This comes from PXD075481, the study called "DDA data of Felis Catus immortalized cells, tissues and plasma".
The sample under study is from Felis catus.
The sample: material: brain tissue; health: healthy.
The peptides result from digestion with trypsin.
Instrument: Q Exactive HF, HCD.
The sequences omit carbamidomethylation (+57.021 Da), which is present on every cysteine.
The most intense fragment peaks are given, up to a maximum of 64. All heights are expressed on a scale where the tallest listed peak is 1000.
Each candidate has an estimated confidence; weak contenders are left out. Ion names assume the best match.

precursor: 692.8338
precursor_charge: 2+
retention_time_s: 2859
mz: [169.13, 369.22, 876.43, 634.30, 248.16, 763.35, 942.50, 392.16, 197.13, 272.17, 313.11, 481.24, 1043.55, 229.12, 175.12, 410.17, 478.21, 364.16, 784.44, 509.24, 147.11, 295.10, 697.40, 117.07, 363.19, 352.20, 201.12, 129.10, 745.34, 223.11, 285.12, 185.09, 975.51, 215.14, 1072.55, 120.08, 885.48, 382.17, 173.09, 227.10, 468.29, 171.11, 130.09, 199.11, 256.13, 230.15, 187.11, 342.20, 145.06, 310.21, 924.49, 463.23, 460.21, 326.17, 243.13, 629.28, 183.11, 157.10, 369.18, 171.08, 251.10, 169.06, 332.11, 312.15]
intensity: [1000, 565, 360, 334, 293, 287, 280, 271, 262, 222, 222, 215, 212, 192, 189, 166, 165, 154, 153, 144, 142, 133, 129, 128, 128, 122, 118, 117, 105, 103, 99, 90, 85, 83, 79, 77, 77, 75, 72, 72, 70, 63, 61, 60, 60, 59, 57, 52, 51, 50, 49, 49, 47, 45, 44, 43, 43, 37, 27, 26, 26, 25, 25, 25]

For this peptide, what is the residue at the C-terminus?
Residue: lysine (K).

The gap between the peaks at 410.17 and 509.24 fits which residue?
A difference of 99.07 is observed; it matches valine (V), residue mass 99.07.

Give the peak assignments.
y1-H2O 129.10
y1-NH3 130.09
y1 147.11
b2 169.06
y2-H2O 230.15
y2 248.16
a4 285.12
b4-H2O 295.10
PVI internal 310.21
b4 313.11
DDT internal 332.11
VIE internal 342.20
y3 363.19
a5 382.17
b5-H2O 392.16
b5 410.17
y4-H2O 460.21
y4 478.21
a6 481.24
b6 509.24
y6 634.30
y7-H2O 745.34
y7 763.35
y8 876.43
y9 975.51
y10 1072.55

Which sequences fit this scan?
(pyro)-QGGSPVIEGVDDTK, 99%